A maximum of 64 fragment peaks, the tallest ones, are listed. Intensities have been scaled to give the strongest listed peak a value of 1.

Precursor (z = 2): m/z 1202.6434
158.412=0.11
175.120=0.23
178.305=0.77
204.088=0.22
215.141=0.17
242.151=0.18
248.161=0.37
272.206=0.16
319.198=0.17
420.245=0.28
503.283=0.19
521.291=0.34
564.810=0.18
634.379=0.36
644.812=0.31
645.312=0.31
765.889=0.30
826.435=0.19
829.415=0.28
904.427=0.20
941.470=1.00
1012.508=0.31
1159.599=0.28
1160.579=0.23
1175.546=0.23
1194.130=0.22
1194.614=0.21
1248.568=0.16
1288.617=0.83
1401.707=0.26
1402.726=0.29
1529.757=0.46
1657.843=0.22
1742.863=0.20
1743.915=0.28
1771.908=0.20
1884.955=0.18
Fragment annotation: {"y2": 248.16, "y3": 319.20, "y4": 420.25, "y5": 521.29, "y6": 634.38, "b3": 242.15, "b8": 826.44, "b9": 941.47, "b10": 1012.51, "b12": 1288.62, "b12²⁺": 644.81, "b13": 1401.71, "b14": 1529.76, "b15²⁺": 829.42, "y5-H2O": 503.28, "precursor-NH3²⁺": 1194.13, "LT internal": 215.14, "b12²⁺+i": 645.31}
Sequences that fit:
1. LAGADREIDAFELQQILTTATK, 99%
PTMs: none; Error: +3.2 ppm; Explained intensity: 57%; Backbone bonds with an ion: 13 of 21; Order not shown by the fragments: L1-G3, A4-I8, F11-E12, T21-K22

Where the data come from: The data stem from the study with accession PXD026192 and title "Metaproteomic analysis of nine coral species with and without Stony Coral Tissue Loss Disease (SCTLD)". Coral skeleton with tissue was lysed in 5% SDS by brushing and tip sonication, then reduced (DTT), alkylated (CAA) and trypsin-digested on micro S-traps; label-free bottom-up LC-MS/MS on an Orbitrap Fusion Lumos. The sample: organism: Pseudodiploria clivosa; material: coral nubbin (tissue with skeleton). Protease used: trypsin. The data come from Orbitrap Fusion Lumos.